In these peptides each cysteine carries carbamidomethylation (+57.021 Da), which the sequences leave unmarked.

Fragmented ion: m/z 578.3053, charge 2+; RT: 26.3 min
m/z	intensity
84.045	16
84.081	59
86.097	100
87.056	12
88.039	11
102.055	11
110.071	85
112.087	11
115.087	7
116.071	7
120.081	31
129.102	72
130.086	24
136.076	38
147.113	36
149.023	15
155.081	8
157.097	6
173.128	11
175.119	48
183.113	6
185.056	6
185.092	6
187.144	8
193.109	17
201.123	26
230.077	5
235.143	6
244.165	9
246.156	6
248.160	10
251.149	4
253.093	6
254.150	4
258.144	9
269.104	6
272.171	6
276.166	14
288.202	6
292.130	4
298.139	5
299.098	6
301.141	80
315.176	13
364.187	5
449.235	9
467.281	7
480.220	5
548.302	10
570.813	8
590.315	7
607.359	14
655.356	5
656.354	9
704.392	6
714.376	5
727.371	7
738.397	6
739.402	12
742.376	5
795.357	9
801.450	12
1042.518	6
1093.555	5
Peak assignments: 84.081 imm. K-17, 86.097 imm. L/I, 87.056 imm. N, 88.039 imm. D, 110.071 imm. H, 129.102 y(1)-18, 130.086 y(1)-17, 147.113 y(1), 173.128 a(2), 183.113 b(2)-18, 201.123 b(2), 248.160 y(2), 298.139 b(3)-18, 364.187 y(6)^2, 480.220 int. LHDN, 590.315 y(5), 727.371 y(6), 795.357 b(7), 1042.518 y(9)
First choice: LSDLHDNITK
ID confidence: 0.99
Modified residues: none
Molecular formula: C49H82N14O18
Calculated monoisotopic mass: 1154.5932 Da
Precursor mass error: +2.5 ppm
Matched intensity: 48%
Cleavages seen: 7 of 9
Source protein: Tropomyosin, putative (G4M1N6)
Location: 11-20
Order not fixed by the main ion series: D3-L4, D6-N7

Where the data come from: Taxonomy: Schistosoma mansoni. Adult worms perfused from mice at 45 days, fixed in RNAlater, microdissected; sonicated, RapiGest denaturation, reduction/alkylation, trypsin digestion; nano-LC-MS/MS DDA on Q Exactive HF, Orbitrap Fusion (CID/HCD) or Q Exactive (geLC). For digestion, trypsin was used.